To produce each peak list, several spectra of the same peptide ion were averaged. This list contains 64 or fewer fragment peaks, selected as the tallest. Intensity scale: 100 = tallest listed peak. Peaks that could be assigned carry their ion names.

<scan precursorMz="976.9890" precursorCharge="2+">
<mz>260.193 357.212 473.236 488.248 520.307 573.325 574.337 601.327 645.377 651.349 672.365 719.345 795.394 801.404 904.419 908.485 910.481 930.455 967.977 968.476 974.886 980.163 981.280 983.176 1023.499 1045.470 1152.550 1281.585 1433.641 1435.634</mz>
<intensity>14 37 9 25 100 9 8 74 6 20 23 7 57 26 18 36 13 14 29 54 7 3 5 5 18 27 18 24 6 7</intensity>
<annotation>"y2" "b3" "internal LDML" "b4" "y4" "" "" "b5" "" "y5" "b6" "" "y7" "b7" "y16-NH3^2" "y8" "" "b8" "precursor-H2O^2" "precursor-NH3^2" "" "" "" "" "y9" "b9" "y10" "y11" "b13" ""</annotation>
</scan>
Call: KLDMLAEEDLGSMPYLK - almost certain
Calculated mass: 1951.9635 Da | Species: Zea mays

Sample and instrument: The sample comes from Zea mays. Fragmentation by CID.